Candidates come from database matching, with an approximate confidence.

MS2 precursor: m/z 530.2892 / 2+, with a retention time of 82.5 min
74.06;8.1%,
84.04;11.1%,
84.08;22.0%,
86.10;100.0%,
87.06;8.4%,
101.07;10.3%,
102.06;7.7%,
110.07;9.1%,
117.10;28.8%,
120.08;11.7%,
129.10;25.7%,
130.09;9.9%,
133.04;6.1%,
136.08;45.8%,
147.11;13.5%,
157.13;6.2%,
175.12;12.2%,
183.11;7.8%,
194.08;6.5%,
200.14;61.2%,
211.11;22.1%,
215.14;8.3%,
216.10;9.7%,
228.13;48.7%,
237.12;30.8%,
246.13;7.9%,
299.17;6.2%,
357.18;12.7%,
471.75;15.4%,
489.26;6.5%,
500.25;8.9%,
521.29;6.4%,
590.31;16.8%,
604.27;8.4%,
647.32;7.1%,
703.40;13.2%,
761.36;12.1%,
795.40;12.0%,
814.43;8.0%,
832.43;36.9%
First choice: VQEITDNIK
Confidence in the match: almost certain, 99%
PTMs: none; Precursor mass error: +2.9 ppm; Share of listed intensity explained: 60%; Cleavages seen: 4 of 8; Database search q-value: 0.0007; Source protein: Uncharacterized protein (TRIADDRAFT_60038, B3S747); Position in protein: 245-253
Annotated peaks: 74.06 is immonium T | 84.04 is immonium E-H2O | 84.08 is immonium K-NH3 | 86.10 is immonium L/I | 87.06 is immonium N | 101.07 is immonium Q | 102.06 is immonium E | 129.10 is y1-H2O | 130.09 is y1-NH3 | 147.11 is y1 | 200.14 is a2 | 211.11 is b2-NH3 | 215.14 is int IT | 228.13 is b2 | 357.18 is b3 | 471.75 is y8-H2O 2+ | 521.29 is parent-H2O 2+ | 590.31 is y5 | 703.40 is y6 | 814.43 is y7-H2O

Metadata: Sample source (organism): Trichoplax sp. H2. Recorded for this sample: material: whole animals. Proteolytic enzyme: trypsin. Spectra were acquired by HCD fragmentation; the instrument was Q Exactive.